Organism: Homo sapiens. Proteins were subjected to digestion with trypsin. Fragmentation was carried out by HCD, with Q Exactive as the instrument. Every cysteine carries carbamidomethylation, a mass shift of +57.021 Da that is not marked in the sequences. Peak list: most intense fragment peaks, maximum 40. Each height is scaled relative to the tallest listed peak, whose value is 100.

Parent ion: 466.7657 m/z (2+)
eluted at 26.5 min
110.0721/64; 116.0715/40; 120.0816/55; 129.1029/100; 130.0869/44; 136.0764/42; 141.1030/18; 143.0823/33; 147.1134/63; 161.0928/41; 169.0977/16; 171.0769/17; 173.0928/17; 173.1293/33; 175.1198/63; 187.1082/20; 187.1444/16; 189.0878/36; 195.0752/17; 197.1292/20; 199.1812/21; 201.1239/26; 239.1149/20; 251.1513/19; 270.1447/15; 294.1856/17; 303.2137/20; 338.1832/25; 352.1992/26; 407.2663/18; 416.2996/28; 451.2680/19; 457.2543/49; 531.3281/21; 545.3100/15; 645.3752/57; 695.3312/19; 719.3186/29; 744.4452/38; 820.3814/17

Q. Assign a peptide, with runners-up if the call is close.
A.
1. STVTHLFK	99%

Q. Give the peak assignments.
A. {"147.1134": "y1", "294.1856": "y2", "407.2663": "y3", "645.3752": "y5", "744.4452": "y6", "189.0878": "b2", "129.1029": "y1-H2O", "130.0869": "y1-NH3", "171.0769": "b2-H2O", "270.1447": "b3-H2O", "161.0928": "a2", "338.1832": "int VTH", "352.1992": "int THL", "451.2680": "int VTHL", "110.0721": "imm H", "120.0816": "imm F"}